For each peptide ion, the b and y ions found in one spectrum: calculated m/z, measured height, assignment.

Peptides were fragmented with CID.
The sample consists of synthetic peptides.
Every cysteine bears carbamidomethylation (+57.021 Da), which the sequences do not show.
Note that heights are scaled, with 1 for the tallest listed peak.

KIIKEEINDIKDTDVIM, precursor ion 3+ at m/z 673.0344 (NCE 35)
<peaks>
934.491 1.000 "y8"
934.522 1.000 "b16(2+)"
877.980 0.927 "b15(2+)"
828.446 0.039 "b14(2+)"
263.142 0.036 "y2"
598.848 0.035 "b10(2+)"
945.000 0.029 "y16(2+)"
888.458 0.028 "y15(2+)"
542.306 0.026 "b9(2+)"
720.409 0.016 "b12(2+)"
821.407 0.016 "y7"
662.895 0.014 "b11(2+)"
612.408 0.014 "b5"
854.535 0.012 "b7"
1163.561 0.010 "y10"
770.933 0.010 "b13(2+)"
1196.688 0.010 "b10"
1083.604 0.009 "b9"
767.869 0.006 "y13(2+)"
483.365 0.006 "b4"
484.792 0.005 "b8(2+)"
741.451 0.005 "b6"
355.270 0.004 "b3"
831.916 0.004 "y14(2+)"
968.578 0.004 "b8"
477.238 0.004 "y4"
525.263 0.004 "y9(2+)"
1049.518 0.003 "y9"
242.186 0.003 "b2"
411.207 0.003 "y7(2+)"
703.348 0.003 "y12(2+)"
371.229 0.003 "b6(2+)"
693.312 0.002 "y6"
362.211 0.001 "y3"
1324.783 0.001 "b11"
1276.645 0.001 "y11"
1439.810 0.001 "b12"
1405.688 0.001 "y12"
</peaks>

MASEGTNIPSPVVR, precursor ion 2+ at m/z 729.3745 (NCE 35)
<peaks>
654.393 1.000 "y6"
804.356 0.326 "b8"
767.477 0.100 "y7"
1039.589 0.077 "y10"
628.336 0.070 "y12(2+)"
881.520 0.070 "y8"
470.309 0.052 "y4"
691.272 0.049 "b7"
982.568 0.033 "y9"
557.341 0.030 "y5"
988.440 0.028 "b10"
1283.630 0.025 "b13"
584.820 0.021 "y11(2+)"
1184.562 0.019 "b12"
419.159 0.016 "b4"
274.187 0.013 "y2"
901.408 0.012 "b9"
577.229 0.012 "b6"
663.854 0.011 "y13(2+)"
1168.632 0.011 "y11"
1255.664 0.011 "y12"
476.181 0.007 "b5"
1085.493 0.005 "b11"
373.256 0.004 "y3"
290.117 0.004 "b3"
520.298 0.003 "y10(2+)"
384.242 0.003 "y7(2+)"
1326.701 0.002 "y13"
441.264 0.001 "y8(2+)"
491.788 0.001 "y9(2+)"
</peaks>

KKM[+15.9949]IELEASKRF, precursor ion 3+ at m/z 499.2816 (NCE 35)
<peaks>
684.371 1.000 "y11(2+)"
450.282 0.754 "y3"
490.264 0.520 "y8(2+)"
425.743 0.482 "y7(2+)"
304.679 0.393 "y5(2+)"
620.324 0.369 "y10(2+)"
444.747 0.367 "b7(2+)"
608.352 0.340 "y5"
537.314 0.260 "y4"
737.394 0.136 "y6"
646.359 0.104 "b5"
480.265 0.073 "b8(2+)"
369.201 0.072 "y6(2+)"
888.486 0.061 "b7"
269.161 0.057 "y4(2+)"
322.187 0.055 "y2"
850.478 0.055 "y7"
380.225 0.052 "b6(2+)"
665.879 0.051 "b11(2+)"
404.233 0.047 "b3"
759.443 0.046 "b6"
166.086 0.046 "y1"
546.806 0.030 "y9(2+)"
323.683 0.029 "b5(2+)"
257.197 0.029 "b2"
517.317 0.028 "b4"
979.521 0.016 "y8"
259.162 0.012 "b4(2+)"
1092.605 0.006 "y9"
959.523 0.006 "b8"
523.781 0.005 "b9(2+)"
161.597 0.004 "y2(2+)"
1239.640 0.003 "y10"
</peaks>

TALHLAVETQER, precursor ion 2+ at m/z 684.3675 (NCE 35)
<peaks>
832.416 1.000 "y7"
536.319 0.564 "b5"
662.310 0.524 "y5"
945.500 0.466 "y8"
761.379 0.448 "y6"
423.235 0.340 "b4"
607.356 0.324 "b6"
533.268 0.312 "y4"
541.783 0.229 "y9(2+)"
835.467 0.196 "b8"
706.425 0.155 "b7"
432.220 0.073 "y3"
1082.559 0.064 "y9"
304.162 0.055 "y2"
304.182 0.055 "b6(2+)"
1195.643 0.052 "y10"
1266.680 0.052 "y11"
286.176 0.034 "b3"
936.515 0.027 "b9"
597.312 0.025 "b11(2+)"
473.254 0.018 "y8(2+)"
1064.573 0.018 "b10"
381.193 0.017 "y6(2+)"
1193.616 0.016 "b11"
532.790 0.010 "b10(2+)"
418.237 0.008 "b8(2+)"
</peaks>

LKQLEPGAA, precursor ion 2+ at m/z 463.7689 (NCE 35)
<peaks>
315.166 1.000 "y4"
612.372 0.981 "b5"
419.245 0.258 "b8(2+)"
483.329 0.164 "b4"
444.209 0.143 "y5"
685.352 0.059 "y7"
242.168 0.034 "b4(2+)"
242.186 0.034 "b2"
837.483 0.018 "b8"
370.245 0.014 "b3"
766.446 0.009 "b7"
709.424 0.009 "b6"
557.293 0.008 "y6"
218.114 0.006 "y3"
355.216 0.006 "b6(2+)"
161.092 0.005 "y2"
813.446 0.003 "y8"
383.727 0.003 "b7(2+)"
</peaks>

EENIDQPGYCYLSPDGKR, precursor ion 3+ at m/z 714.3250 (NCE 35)
<peaks>
828.378 1.000 "y14(2+)"
706.835 0.270 "y12(2+)"
941.941 0.158 "y16(2+)"
468.251 0.128 "y8(2+)"
770.864 0.093 "y13(2+)"
884.920 0.051 "y15(2+)"
658.309 0.040 "y11(2+)"
629.798 0.033 "y10(2+)"
601.246 0.032 "b5"
659.347 0.028 "y6"
548.266 0.026 "y9(2+)"
572.315 0.022 "y5"
486.219 0.020 "b4"
360.235 0.018 "y3"
772.431 0.016 "y7"
373.135 0.015 "b3"
983.928 0.014 "b17(2+)"
729.305 0.012 "b6"
1006.463 0.012 "y17(2+)"
883.379 0.010 "b8"
330.177 0.010 "y6(2+)"
475.262 0.009 "y4"
259.092 0.007 "b2"
286.661 0.007 "y5(2+)"
935.495 0.006 "y8"
386.719 0.005 "y7(2+)"
1095.525 0.005 "y9"
1046.443 0.003 "b9"
303.214 0.003 "y2"
1482.621 0.001 "b12"
1206.473 0.001 "b10"
238.135 0.001 "y4(2+)"
1258.589 0.001 "y10"
1315.610 0.001 "y11"
1569.653 0.001 "b13"
1412.663 0.001 "y12"
1655.748 0.001 "y14"
</peaks>

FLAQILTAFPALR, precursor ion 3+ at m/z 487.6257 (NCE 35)
<peaks>
456.293 1.000 "y4"
261.160 0.760 "b2"
228.650 0.456 "y4(2+)"
460.255 0.373 "b4"
603.361 0.224 "y5"
600.859 0.139 "y11(2+)"
359.240 0.115 "y3"
302.184 0.075 "y5(2+)"
573.340 0.063 "b5"
332.197 0.057 "b3"
175.119 0.046 "y1"
288.203 0.038 "y2"
388.227 0.032 "y7(2+)"
501.311 0.019 "y9(2+)"
787.471 0.019 "b7"
858.508 0.019 "b8"
686.424 0.018 "b6"
565.340 0.017 "y10(2+)"
657.401 0.017 "y12(2+)"
775.446 0.012 "y7"
180.124 0.007 "y3(2+)"
1005.577 0.006 "b9"
888.530 0.005 "y8"
</peaks>

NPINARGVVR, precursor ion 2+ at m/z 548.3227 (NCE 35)
<peaks>
921.526 1.000 "b9"
175.119 0.499 "y1"
491.301 0.468 "y9(2+)"
430.277 0.465 "y4"
442.775 0.376 "y8(2+)"
325.187 0.247 "b3"
666.368 0.227 "b6"
461.267 0.208 "b9(2+)"
771.458 0.207 "y7"
822.458 0.181 "b8"
510.267 0.178 "b5"
439.230 0.142 "b4"
274.187 0.134 "y2"
657.415 0.112 "y6"
212.103 0.110 "b2"
386.233 0.077 "y7(2+)"
723.390 0.074 "b7"
586.378 0.073 "y5"
329.211 0.062 "y6(2+)"
373.256 0.061 "y3"
884.542 0.059 "y8"
362.198 0.033 "b7(2+)"
981.595 0.012 "y9"
</peaks>

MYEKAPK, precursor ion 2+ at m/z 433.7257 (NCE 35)
<peaks>
424.154 1.000 "b3"
572.340 0.227 "y5"
735.404 0.081 "y6"
368.205 0.078 "y6(2+)"
360.673 0.077 "b6(2+)"
312.147 0.074 "b5(2+)"
244.166 0.069 "y2"
443.298 0.061 "y4"
720.339 0.056 "b6"
552.249 0.052 "b4"
315.203 0.049 "y3"
295.111 0.046 "b2"
147.113 0.041 "y1"
623.286 0.040 "b5"
222.152 0.030 "y4(2+)"
</peaks>

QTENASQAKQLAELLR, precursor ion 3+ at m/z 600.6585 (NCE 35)
<peaks>
530.330 1.000 "y4"
628.870 0.913 "y11(2+)"
714.451 0.823 "y6"
721.410 0.770 "y13(2+)"
401.287 0.683 "y3"
785.931 0.683 "y14(2+)"
842.509 0.659 "y7"
664.388 0.611 "y12(2+)"
813.428 0.578 "b15(2+)"
585.354 0.571 "y10(2+)"
521.324 0.546 "y9(2+)"
485.806 0.444 "y8(2+)"
601.367 0.292 "y5"
288.203 0.228 "y2"
836.455 0.187 "y15(2+)"
421.758 0.179 "y7(2+)"
479.733 0.167 "b9(2+)"
175.119 0.113 "y1"
544.236 0.100 "b5"
301.187 0.094 "y5(2+)"
759.327 0.087 "b7"
756.886 0.083 "b14(2+)"
230.114 0.074 "b2"
473.199 0.065 "b4"
201.147 0.065 "y3(2+)"
958.459 0.063 "b9"
635.823 0.058 "b12(2+)"
830.364 0.058 "b8"
700.344 0.046 "b13(2+)"
970.604 0.044 "y8"
1041.641 0.037 "y9"
1086.517 0.033 "b10"
359.156 0.025 "b3"
631.268 0.022 "b6"
1256.732 0.005 "y11"
1199.601 0.002 "b11"
</peaks>

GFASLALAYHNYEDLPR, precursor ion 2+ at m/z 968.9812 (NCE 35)
<peaks>
1206.554 1.000 "y9"
1043.490 0.929 "y8"
1277.591 0.844 "y10"
1552.707 0.568 "b14"
906.432 0.512 "y7"
385.256 0.446 "y3"
1390.675 0.392 "y11"
1031.531 0.284 "b10"
1461.712 0.245 "y12"
894.472 0.233 "b9"
731.360 0.220 "y12(2+)"
731.409 0.220 "b8"
831.418 0.205 "y14(2+)"
792.389 0.184 "y6"
1665.791 0.137 "b15"
1437.680 0.131 "b13"
500.283 0.122 "y4"
1145.574 0.116 "b11"
629.325 0.090 "y5"
695.841 0.085 "y11(2+)"
1308.637 0.079 "b12"
866.936 0.071 "y15(2+)"
787.902 0.067 "y13(2+)"
833.399 0.058 "b15(2+)"
547.287 0.050 "b6"
660.372 0.047 "b7"
522.249 0.031 "y8(2+)"
719.344 0.030 "b13(2+)"
573.291 0.024 "b11(2+)"
940.471 0.024 "y16(2+)"
639.299 0.023 "y10(2+)"
1574.796 0.023 "y13"
776.857 0.015 "b14(2+)"
272.172 0.015 "y2"
363.166 0.013 "b4"
654.822 0.010 "b12(2+)"
476.250 0.010 "b5"
1762.844 0.009 "b16"
881.925 0.008 "b16(2+)"
276.134 0.008 "b3"
1661.828 0.006 "y14"
1732.865 0.005 "y15"
516.269 0.004 "b10(2+)"
</peaks>

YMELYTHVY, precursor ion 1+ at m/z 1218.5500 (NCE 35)
<peaks>
1037.476 1.000 "b8"
938.408 0.294 "b7"
924.446 0.052 "y7"
519.256 0.044 "y4"
795.404 0.042 "y6"
418.208 0.039 "y3"
682.320 0.029 "y5"
801.349 0.023 "b6"
700.301 0.011 "b5"
1055.487 0.010 "y8"
537.238 0.009 "b4"
424.154 0.007 "b3"
</peaks>